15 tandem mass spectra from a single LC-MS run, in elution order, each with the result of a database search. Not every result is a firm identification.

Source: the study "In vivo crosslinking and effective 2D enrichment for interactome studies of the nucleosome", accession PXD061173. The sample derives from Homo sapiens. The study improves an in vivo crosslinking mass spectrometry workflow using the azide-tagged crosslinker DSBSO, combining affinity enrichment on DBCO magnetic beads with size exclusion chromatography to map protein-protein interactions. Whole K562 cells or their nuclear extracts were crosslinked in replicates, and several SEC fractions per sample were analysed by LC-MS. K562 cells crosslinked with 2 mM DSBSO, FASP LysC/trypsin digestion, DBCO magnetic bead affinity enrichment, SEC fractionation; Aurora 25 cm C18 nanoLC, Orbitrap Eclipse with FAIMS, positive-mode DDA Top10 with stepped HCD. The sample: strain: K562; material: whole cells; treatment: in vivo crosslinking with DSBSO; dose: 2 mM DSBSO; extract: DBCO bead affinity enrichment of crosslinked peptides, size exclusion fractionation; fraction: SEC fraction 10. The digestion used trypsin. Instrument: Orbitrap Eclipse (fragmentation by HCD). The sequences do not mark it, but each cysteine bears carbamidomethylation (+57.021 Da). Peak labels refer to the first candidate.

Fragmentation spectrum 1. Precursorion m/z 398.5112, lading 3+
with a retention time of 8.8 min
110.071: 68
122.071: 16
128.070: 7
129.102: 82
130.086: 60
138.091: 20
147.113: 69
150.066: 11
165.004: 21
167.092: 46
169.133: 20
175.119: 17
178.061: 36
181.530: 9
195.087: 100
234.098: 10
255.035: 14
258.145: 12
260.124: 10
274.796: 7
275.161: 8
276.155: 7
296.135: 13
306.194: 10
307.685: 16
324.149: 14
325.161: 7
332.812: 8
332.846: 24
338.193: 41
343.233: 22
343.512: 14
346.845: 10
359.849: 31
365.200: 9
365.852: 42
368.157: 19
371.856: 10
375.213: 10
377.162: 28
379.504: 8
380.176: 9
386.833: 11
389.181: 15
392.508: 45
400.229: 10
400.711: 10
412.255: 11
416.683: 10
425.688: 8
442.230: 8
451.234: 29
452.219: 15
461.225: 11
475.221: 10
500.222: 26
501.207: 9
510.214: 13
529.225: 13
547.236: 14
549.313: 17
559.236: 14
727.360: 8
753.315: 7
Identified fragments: 195.087 (b2); 129.102 (y1-H2O); 147.113 (y1); 110.071 (imm H); 130.086 (y1-NH3); 167.092 (a2); 392.508 (prec-H2O+++); 365.852 (prec-H3PO4+++); 451.234 (y9-H3PO4++); 377.162 (b8-H3PO4++); 500.222 (y9++); 343.233 (y3); 549.313 (y5-H3PO4); 324.149 (y5++); 547.236 (b6); 296.135 (b3); 529.225 (b6-H2O); 412.255 (y4-H3PO4); 400.711 (y8-H3PO4++); 475.221 (b10-H3PO4++); 425.688 (b9-H3PO4++); 275.161 (y5-H3PO4++); 379.504 (y10+++); 753.315 (b8-H3PO4)
Interpretation: GHTGGHHS[+79.9663]PVK
Estimated confidence: confident, 99%
Precursor error: -1.8 ppm
Order taken from the database: G4-H6, H7-S8, P9-V10

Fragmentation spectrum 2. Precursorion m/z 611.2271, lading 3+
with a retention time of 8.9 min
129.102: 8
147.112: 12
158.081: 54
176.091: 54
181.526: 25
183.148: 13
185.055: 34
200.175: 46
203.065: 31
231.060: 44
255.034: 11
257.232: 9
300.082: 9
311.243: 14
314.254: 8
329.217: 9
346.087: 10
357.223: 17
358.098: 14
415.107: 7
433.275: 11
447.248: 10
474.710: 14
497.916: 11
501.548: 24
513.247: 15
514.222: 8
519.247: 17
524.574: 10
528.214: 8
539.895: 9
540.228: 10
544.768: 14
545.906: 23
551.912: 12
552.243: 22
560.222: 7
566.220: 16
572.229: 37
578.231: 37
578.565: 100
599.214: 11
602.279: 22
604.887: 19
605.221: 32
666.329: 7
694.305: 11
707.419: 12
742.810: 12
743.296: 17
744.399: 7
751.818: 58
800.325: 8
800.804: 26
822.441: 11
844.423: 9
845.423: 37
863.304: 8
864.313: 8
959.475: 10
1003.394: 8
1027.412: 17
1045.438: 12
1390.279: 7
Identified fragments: 578.565 (prec-H3PO4+++ M+1); 751.818 (y14-H3PO4++); 231.060 (b2); 578.231 (prec-H3PO4+++); 605.221 (prec-NH3+++); 203.065 (a2); 800.804 (y14++); 602.279 (y11++); 604.887 (prec-H2O+++); 743.296 (y13++); 544.768 (y10++); 147.112 (y1); 694.305 (y13-H3PO4++); 433.275 (y4); 346.087 (b3); 959.475 (y9); 129.102 (y1-H2O); 415.107 (b4-H3PO4); 744.399 (y7)
Interpretation: DDDS[+79.9663]DDESQSSHTGKK with an M+1 precursor
Estimated confidence: confident, 98%
Order taken from the database: S4-D5, S8-Q9, S10-H12, T13-K15

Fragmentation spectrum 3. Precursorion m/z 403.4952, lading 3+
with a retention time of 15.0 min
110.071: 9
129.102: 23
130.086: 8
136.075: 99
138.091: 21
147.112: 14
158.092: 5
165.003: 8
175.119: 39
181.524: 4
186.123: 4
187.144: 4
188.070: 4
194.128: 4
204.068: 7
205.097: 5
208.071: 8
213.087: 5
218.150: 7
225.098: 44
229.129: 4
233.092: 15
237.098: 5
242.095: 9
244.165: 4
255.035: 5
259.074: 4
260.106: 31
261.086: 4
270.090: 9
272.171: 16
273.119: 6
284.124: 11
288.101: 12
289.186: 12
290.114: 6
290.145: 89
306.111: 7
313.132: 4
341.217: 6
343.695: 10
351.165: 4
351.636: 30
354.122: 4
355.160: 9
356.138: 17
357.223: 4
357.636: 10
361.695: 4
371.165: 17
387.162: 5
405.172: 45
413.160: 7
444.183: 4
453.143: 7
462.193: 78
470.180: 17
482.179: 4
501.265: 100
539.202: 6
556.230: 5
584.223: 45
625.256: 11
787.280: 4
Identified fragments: 136.075 (imm Y); 290.145 (y2); 462.193 (y4); 405.172 (y3); 584.223 (b6); 225.098 (b2); 175.119 (y1); 356.138 (b3); 470.180 (b5); 625.256 (y5); 110.071 (imm H); 413.160 (b4); 273.119 (y2-NH3); 158.092 (y1-NH3); 556.230 (a6); 387.162 (y3-H2O); 444.183 (y4-H2O); 313.132 (y5++); 787.280 (b8-NH3)
Interpretation: SHMGGNYGDDR
Estimated confidence: confident, 99%
Precursor error: -3.2 ppm
Termini: one end was not made by the enzyme
Order taken from the database: S1-H2

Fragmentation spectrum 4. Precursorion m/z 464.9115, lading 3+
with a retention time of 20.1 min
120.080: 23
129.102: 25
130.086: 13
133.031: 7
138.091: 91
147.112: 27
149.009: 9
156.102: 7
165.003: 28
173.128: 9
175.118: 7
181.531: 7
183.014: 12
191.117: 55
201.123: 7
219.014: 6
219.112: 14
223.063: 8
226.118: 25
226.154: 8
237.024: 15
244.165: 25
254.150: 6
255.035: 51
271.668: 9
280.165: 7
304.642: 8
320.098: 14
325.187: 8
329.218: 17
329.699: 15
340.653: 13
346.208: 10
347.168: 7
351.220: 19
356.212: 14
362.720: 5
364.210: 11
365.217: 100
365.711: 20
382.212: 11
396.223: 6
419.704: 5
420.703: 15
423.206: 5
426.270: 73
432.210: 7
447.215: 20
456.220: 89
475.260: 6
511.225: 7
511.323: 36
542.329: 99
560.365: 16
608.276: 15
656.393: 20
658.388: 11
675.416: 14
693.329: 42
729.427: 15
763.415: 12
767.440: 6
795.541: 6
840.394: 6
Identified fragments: no assignments
Interpretation: no reliable match

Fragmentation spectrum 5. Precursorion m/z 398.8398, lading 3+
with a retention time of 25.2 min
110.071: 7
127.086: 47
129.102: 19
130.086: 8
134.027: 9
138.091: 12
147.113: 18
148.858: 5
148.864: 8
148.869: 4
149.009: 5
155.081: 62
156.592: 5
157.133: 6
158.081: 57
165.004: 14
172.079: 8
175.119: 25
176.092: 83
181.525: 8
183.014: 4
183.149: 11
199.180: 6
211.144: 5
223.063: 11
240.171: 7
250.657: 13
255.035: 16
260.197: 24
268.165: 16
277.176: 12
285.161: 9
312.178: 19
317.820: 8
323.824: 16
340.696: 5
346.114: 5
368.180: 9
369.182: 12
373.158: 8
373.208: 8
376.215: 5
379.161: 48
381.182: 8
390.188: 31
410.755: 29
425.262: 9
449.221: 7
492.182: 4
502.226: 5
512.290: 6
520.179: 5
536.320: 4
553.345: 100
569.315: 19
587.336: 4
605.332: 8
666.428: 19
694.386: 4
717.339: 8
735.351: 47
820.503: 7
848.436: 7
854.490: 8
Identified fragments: 175.119 (y1); 569.315 (y5); 312.178 (y2); 425.262 (y3); 285.161 (y5++); 110.071 (imm H); 512.290 (y4); 156.592 (y2++)
Interpretation: NVDS[+79.9663]EGSLHR with an M+1 precursor
Estimated confidence: possible, 40%

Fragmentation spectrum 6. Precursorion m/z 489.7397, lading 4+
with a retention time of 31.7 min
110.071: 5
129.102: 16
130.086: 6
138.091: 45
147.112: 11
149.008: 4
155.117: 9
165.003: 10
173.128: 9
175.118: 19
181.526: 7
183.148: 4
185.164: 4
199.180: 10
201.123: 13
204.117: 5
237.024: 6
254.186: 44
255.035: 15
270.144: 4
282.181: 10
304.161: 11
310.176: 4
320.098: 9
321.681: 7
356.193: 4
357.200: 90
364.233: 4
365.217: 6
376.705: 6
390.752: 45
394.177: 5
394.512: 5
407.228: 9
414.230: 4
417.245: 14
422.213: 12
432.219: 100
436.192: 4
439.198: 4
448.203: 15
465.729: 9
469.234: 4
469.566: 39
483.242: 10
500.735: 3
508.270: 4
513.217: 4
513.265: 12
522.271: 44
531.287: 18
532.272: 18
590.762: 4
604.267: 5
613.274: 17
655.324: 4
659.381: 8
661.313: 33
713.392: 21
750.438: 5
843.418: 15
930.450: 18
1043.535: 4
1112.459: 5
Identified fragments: no assignments
Interpretation: no confident match

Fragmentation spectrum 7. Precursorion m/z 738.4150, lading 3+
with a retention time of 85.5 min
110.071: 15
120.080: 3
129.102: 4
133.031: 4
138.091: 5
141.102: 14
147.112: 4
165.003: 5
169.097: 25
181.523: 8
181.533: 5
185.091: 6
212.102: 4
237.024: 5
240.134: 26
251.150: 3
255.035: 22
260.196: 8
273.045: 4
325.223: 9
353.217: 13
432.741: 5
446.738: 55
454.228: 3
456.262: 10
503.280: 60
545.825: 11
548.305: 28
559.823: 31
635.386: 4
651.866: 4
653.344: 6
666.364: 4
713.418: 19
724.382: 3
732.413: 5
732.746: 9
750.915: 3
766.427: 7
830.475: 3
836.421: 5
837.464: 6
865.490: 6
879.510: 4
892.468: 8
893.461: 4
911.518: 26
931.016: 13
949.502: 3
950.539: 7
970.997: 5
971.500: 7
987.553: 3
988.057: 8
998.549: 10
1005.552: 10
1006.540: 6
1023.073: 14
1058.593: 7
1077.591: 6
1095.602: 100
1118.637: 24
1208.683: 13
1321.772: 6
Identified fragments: 1095.602 (y10); 503.280 (b10++); 446.738 (b9++); 559.823 (b11++); 548.305 (y10++); 240.134 (b3); 911.518 (y8); 169.097 (b2); 1118.637 (b11); 713.418 (y6); 110.071 (imm H); 141.102 (a2); 1023.073 (y19++); 353.217 (b4); 1208.683 (y11); 931.016 (y17++); 998.549 (y9); 456.262 (y8++); 1005.552 (b10); 732.746 (prec-NH3+++); 325.223 (a4); 892.468 (b9); 988.057 (y18++ M+1); 260.196 (y2); 1058.593 (y20++); 1321.772 (y12); 865.490 (y16++); 1077.591 (y10-H2O); 185.091 (int(PS)); 732.413 (prec-H2O+++); 147.112 (y1); 651.866 (b13++); 212.102 (int(PN)); 129.102 (y1-H2O); 987.553 (y18++); 251.150 (int(LH)); 454.228 (int(PNLE)); 750.915 (b15++)
Interpretation: PAALMASLHLLPSPTPNLEIK
Estimated confidence: confident, 99%
Precursor error: -2.6 ppm
Termini: one end was not made by the enzyme
Order taken from the database: A6-H9, P14-T15, P16-E19

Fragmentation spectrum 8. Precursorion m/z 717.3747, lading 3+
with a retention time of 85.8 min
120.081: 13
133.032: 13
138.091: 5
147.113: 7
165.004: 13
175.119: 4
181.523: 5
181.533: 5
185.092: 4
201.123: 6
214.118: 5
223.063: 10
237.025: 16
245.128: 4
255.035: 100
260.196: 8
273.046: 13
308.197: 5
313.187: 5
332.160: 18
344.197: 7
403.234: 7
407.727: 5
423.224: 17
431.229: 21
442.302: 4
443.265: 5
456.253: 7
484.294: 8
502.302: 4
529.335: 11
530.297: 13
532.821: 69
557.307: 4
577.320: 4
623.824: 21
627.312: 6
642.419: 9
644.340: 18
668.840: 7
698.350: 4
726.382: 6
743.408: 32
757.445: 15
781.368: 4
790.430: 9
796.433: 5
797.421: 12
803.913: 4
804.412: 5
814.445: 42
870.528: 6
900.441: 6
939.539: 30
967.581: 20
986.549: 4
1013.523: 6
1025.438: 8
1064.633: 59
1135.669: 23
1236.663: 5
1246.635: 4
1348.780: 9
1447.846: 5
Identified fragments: 532.821 (y10++); 1064.633 (y10); 1135.669 (y11); 967.581 (y9); 484.294 (y9++); 147.113 (y1); 870.528 (y8)
Interpretation: M[+15.9949]SETAPAAPAAAPPAEKAPVKK with an M+1 precursor
Estimated confidence: possible, 55%

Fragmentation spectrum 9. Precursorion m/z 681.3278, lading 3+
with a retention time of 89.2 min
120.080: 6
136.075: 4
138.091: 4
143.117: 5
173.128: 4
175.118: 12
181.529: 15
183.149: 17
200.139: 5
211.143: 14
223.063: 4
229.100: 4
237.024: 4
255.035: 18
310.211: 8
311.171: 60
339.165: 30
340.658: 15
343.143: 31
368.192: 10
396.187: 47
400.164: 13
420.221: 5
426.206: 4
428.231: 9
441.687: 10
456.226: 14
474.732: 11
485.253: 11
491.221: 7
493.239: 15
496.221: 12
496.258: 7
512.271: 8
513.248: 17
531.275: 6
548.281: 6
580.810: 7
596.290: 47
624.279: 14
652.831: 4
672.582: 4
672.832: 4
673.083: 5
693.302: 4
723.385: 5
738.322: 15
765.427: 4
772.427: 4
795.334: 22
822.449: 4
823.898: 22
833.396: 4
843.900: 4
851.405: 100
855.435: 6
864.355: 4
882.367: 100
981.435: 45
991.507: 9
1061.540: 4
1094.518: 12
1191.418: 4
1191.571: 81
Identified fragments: 882.367 (y8); 981.435 (y9); 795.334 (y7); 738.322 (y6); 1094.518 (y10); 441.687 (y8++); 491.221 (y9++); 138.091 (y2++); 864.355 (y8-H2O); 1061.540 (b9); 136.075 (imm Y)
Interpretation: VY[+79.9663]QLLPPGIVSGQPGT[+79.9663]QK
Estimated confidence: unlikely, 35%
Also possible: VY[+79.9663]QLLPGPIVSGQPGT[+79.9663]QK (unlikely, 10%)
These differ by one swap of neighbours.

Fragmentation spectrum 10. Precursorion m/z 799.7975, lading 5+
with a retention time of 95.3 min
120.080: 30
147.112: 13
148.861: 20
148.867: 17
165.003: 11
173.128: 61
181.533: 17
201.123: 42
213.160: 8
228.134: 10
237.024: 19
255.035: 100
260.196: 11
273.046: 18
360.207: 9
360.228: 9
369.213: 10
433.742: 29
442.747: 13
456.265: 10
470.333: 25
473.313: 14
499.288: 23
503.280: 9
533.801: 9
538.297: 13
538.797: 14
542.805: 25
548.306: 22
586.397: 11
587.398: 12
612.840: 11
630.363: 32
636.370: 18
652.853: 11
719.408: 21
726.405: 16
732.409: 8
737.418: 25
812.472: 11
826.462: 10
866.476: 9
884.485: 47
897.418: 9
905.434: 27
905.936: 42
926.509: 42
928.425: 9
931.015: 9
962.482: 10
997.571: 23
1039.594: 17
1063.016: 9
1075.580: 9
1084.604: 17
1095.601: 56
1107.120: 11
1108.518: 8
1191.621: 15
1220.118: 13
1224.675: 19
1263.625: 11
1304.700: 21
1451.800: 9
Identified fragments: no assignments
Interpretation: none found

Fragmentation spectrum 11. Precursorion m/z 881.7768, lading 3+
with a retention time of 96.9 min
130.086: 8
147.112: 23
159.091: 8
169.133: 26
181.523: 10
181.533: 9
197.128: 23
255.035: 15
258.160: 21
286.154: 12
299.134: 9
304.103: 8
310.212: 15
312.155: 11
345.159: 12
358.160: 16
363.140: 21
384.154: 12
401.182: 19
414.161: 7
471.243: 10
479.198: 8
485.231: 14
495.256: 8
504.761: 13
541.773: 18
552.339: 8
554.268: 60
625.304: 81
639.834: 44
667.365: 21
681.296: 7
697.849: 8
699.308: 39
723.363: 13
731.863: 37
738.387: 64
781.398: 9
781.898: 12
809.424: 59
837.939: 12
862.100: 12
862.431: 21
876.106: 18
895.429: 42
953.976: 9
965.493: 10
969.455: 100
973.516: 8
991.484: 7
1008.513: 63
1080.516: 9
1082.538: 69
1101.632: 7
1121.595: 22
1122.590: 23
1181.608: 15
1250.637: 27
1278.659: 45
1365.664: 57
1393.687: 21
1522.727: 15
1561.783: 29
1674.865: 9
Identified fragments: no assignments
Interpretation: unknown

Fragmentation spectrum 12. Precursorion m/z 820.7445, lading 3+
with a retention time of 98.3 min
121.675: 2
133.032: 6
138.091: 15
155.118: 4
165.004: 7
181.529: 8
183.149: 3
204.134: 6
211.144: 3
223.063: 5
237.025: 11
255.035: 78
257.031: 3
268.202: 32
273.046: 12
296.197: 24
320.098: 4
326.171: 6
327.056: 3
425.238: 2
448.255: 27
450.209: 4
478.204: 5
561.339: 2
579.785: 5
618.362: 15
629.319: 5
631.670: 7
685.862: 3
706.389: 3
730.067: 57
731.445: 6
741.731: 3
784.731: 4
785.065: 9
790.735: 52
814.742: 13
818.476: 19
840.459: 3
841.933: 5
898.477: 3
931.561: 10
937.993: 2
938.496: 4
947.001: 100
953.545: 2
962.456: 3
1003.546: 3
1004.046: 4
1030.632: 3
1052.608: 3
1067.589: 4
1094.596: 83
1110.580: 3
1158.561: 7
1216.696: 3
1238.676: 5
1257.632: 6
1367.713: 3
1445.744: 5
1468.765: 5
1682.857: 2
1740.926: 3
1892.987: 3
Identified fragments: 1094.596 (y10); 814.742 (prec-NH3+++); 1257.632 (y11); 204.134 (y2); 731.445 (y7); 629.319 (y11++); 211.144 (b2); 183.149 (a2); 685.862 (y12++)
Interpretation: IPCAEMSDKGLYSFEVKNSVGK with an M+1 precursor
Estimated confidence: possible, 40%

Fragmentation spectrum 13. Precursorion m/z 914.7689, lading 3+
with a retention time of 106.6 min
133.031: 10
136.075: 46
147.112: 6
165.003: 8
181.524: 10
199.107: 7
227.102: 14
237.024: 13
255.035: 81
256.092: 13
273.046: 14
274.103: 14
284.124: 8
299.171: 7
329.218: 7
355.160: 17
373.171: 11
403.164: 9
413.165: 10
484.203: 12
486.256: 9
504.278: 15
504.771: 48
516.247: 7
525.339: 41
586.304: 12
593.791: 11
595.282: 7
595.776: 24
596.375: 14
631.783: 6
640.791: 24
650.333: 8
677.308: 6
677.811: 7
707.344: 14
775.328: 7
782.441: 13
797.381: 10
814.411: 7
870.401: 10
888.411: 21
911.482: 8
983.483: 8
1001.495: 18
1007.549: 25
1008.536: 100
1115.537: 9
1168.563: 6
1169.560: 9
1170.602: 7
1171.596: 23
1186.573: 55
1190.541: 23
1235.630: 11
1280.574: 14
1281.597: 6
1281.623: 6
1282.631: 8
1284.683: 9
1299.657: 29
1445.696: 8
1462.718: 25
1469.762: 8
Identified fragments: 136.075 (imm Y); 1299.657 (b13); 1462.718 (b14); 1280.574 (y12); 227.102 (y2-H2O); 274.103 (b3); 256.092 (b3-H2O); 782.441 (b8); 1282.631 (b13-NH3); 650.333 (b13++); 1445.696 (b14-NH3); 1170.602 (b12)
Interpretation: SGEKPLLGGSLMEYAILS[+79.9663]AIAAMNEP
Estimated confidence: possible, 60%

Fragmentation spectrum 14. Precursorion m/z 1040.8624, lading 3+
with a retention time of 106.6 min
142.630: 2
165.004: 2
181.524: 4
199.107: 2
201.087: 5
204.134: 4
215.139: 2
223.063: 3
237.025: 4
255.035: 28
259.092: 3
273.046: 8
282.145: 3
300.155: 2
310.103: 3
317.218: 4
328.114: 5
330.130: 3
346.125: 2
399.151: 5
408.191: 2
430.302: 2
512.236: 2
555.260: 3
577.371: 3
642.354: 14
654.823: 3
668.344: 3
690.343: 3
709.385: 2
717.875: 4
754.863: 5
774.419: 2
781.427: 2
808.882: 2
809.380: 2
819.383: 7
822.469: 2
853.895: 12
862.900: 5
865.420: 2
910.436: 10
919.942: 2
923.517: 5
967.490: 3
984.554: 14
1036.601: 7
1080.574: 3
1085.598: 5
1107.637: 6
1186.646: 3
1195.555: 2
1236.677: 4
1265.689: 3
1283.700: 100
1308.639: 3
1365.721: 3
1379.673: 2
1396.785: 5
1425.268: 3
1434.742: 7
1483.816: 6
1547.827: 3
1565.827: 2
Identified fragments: 1283.700 (y11); 642.354 (y11++); 853.895 (b14-NH3++); 910.436 (b15-NH3++); 1396.785 (y12); 317.218 (y3); 204.134 (y2); 1265.689 (y11-H2O); 430.302 (y4)
Interpretation: S[+79.9663]LVQNNCLSRPNIFLCPEIEPKLLGK with an M+1 precursor
Estimated confidence: unlikely, 35%
Also possible: SLVQNNCLS[+79.9663]RPNIFLCPEIEPKLLGK with an M+1 precursor (unlikely, 15%)
Too few site-determining ions to place the modification firmly.

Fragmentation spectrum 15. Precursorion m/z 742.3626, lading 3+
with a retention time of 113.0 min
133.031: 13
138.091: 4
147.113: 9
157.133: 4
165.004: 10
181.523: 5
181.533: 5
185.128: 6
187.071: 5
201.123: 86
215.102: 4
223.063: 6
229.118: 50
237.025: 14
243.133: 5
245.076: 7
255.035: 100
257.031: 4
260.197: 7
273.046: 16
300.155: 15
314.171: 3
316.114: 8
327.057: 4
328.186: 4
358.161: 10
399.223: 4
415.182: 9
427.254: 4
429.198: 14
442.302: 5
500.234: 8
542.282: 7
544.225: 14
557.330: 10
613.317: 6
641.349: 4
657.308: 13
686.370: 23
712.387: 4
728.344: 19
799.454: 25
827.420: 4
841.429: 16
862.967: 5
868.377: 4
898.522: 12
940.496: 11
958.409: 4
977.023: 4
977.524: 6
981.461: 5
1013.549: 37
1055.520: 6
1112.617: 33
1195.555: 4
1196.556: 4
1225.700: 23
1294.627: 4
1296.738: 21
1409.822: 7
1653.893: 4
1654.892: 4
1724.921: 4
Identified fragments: 429.198 (b4); 147.113 (y1); 185.128 (b2); 138.091 (y2++); 157.133 (a2); 314.171 (b3)
Interpretation: ALEDVVQRSGHGT[+79.9663]EFNKQK with an M+2 precursor
Estimated confidence: unlikely, 15%
Also possible: ALEDVVQRS[+79.9663]GHGTEFNKQK with an M+2 precursor (unlikely, 10%)
Too few site-determining ions to place the modification firmly.